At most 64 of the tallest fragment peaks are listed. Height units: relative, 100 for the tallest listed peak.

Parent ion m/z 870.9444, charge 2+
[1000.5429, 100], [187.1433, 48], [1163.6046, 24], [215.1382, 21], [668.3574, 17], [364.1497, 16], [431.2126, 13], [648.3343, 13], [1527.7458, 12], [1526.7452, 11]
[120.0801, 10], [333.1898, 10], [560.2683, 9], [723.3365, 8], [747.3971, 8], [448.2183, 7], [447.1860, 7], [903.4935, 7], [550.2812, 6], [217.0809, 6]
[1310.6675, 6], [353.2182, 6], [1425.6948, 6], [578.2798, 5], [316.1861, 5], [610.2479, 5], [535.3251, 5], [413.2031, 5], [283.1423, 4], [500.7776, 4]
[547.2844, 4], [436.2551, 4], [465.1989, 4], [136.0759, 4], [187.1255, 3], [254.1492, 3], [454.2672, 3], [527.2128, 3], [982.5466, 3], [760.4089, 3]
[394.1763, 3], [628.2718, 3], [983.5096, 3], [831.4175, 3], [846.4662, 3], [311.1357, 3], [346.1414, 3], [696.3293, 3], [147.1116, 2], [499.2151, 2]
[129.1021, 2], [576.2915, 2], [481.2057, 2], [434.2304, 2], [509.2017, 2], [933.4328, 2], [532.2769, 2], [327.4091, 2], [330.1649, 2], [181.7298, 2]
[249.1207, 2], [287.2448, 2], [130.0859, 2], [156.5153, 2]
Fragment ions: 147.1116 y1; 333.1898 y2; 448.2183 y3; 547.2844 y4; 648.3343 y5; 747.3971 y6; 846.4662 y7; 903.4935 y8; 1000.5429 y9; 500.7776 y9++; 1163.6046 y10; 1310.6675 y11; 1425.6948 y12; 1526.7452 y13; 215.1382 b2; 316.1861 b3; 431.2126 b4; 578.2798 b5; 129.1021 y1-H2O; 130.0859 y1-NH3; 982.5466 y9-H2O; 983.5096 y9-NH3; 413.2031 b4-H2O; 560.2683 b5-H2O; 723.3365 b6-H2O; 187.1433 a2; 550.2812 a5; 217.0809 int TD; 254.1492 int PGV; 283.1423 int FY-CO; 311.1357 int FY; 330.1649 int ITD; 346.1414 int TDF-H2O; 353.2182 int PGVV; 364.1497 int TDF; 454.2672 int PGVVT; 527.2128 int TDFY; 120.0801 imm. F; 136.0759 imm. Y; 1527.7458 y13 isotope
Possible peptides:
- TITDFYPGVVTVDWK [near certain, 99%]
Modifications: none; Formula: C83H121N17O24; Monoisotopic mass: 1739.8770 Da; Precursor mass error: -1.6 ppm; Intensity explained: 83%; Bond coverage: 13 of 14; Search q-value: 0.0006; Neutral mass: 1739.874 Da; Order not shown by the fragments: T1-I2

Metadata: The sample comes from Homo sapiens. Proteolytic enzyme: trypsin. MS/MS on LTQ Orbitrap, fragmentation by HCD.